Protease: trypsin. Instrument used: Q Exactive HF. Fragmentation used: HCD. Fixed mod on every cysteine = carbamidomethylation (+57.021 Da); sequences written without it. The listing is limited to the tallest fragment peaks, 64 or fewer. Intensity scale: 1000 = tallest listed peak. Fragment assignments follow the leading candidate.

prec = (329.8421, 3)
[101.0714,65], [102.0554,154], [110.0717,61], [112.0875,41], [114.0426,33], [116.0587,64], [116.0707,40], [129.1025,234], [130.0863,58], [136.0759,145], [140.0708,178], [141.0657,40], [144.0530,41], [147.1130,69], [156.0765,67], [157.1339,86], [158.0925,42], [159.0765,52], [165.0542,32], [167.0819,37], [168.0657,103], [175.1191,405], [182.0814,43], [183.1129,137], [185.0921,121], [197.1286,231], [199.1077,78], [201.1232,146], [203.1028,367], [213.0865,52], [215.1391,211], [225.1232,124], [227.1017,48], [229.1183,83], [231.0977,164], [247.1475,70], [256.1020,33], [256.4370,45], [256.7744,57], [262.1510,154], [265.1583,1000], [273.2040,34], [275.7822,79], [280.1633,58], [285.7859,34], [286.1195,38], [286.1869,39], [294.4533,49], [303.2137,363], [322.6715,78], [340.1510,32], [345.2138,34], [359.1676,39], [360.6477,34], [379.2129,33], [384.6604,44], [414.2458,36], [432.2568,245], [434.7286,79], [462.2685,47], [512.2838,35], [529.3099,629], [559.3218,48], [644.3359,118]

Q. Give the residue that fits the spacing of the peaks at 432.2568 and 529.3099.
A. The match is proline (P): gap 97.0531, residue mass 97.0528.

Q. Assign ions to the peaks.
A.
immonium E	102.06
immonium R-NH3	112.09
y1-NH3	158.09
y1	175.12
internal PE-CO	199.11
internal LD-CO	201.12
a2	203.10
b2-H2O	213.09
internal PE	227.10
internal LD	229.12
b2	231.10
y4²⁺	265.16
y2-NH3	286.19
y2	303.21
y5²⁺	322.67
y6²⁺	379.21
y3-H2O	414.25
y3	432.26
y7-H2O²⁺	434.73
y4-NH3	512.28
y4	529.31
y5	644.34

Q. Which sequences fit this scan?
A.
  TELDPEKR (very strong, 99%)

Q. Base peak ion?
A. For m/z 265.1583, the assignment is y4²⁺: the last 4 residues (PEKR), charge 2+.

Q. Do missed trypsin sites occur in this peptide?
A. Yes, 1: after K7.

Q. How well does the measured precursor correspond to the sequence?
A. Error +1.2 ppm vs. calculated m/z 329.8417.